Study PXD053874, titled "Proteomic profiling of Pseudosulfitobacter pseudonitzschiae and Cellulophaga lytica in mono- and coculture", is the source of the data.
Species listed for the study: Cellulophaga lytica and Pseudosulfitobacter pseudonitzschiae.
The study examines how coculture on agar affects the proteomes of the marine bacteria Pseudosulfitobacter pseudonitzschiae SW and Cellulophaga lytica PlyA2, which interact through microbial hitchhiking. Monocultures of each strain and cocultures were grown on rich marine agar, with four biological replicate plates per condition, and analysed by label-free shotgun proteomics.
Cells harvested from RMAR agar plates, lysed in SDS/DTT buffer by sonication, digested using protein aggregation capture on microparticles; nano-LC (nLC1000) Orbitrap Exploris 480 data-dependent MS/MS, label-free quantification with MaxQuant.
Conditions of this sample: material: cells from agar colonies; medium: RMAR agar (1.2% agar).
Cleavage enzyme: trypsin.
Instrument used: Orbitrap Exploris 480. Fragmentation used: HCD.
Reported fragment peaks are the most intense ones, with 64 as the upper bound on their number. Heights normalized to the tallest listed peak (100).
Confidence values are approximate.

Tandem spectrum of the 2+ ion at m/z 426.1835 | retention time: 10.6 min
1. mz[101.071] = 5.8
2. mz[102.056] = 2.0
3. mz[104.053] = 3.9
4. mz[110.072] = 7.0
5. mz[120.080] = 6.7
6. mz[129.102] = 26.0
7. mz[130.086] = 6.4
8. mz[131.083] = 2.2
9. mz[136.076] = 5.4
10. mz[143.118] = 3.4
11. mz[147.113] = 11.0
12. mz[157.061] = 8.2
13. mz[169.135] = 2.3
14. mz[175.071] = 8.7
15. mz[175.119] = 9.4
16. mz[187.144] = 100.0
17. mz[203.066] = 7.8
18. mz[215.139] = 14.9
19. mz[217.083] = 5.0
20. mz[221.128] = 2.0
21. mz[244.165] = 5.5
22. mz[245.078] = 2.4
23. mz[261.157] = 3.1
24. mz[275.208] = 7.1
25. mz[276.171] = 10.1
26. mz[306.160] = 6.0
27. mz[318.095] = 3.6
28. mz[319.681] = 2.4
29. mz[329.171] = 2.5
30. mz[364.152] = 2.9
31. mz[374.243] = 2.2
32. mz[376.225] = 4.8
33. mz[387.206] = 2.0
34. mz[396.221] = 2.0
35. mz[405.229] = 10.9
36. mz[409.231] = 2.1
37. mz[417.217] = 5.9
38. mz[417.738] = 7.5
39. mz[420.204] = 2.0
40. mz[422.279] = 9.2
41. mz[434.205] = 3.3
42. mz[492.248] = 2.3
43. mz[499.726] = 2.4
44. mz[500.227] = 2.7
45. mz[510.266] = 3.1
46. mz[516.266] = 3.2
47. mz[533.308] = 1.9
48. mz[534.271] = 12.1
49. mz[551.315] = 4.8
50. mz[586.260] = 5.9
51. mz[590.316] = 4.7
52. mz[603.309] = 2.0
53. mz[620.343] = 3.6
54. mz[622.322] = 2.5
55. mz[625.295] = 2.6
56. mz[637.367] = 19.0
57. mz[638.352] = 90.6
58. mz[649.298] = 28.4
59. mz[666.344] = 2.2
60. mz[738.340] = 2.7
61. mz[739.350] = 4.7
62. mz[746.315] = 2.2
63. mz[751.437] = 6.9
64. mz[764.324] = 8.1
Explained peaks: 175.119: y1+, 306.160: y2+, 405.229: y3+, 534.271: y4+, 649.298: y5+, 764.324: y6+, 203.066: b2+, 318.095: b3+, 516.266: y4-H2O+, 746.315: y6-H2O+, 175.071: a2+, 102.056: imm. E, 104.053: imm. M
Suggested sequence: SDDEVMR, probability 99%
Molecular formula: C32H54N10O15S | Monoisotopic mass: 850.3491 Da | Mass error: +3.9 ppm | Bonds covered: 6 of 6 | Protein: Glutamate dehydrogenase (Celly_1066, F0REU0) | Precursor neutral mass: 850.352 Da | Residues whose order the peaks leave open: none